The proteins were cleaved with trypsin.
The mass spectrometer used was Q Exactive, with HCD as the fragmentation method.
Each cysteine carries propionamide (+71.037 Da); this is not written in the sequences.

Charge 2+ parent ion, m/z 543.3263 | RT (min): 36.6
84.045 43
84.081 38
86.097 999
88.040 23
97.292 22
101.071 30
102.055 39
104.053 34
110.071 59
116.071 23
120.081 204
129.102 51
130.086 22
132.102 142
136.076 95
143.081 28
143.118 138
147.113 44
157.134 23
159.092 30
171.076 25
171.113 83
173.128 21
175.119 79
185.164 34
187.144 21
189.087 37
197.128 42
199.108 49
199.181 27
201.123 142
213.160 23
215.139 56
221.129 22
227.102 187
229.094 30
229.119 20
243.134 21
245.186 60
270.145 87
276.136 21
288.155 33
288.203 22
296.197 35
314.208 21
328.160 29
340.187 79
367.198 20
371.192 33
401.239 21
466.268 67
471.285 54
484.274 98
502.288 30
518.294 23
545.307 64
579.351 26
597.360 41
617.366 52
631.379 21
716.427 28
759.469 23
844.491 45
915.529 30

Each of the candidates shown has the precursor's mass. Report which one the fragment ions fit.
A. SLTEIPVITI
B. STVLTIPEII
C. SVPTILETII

Option B.

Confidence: 99%
Peaks accounted for: {"imm E-18": 84.045, "imm L/I": 86.097, "imm E": 102.055, "y1": 132.102, "b2-18": 171.076, "b2": 189.087, "y2": 245.186, "b3-18": 270.145, "b3": 288.155, "internal TVL-18": 296.197, "internal TVL": 314.208, "internal IPE": 340.187, "b4": 401.239, "y4": 471.285, "b5-18": 484.274, "b5": 502.288, "b6-18": 597.360}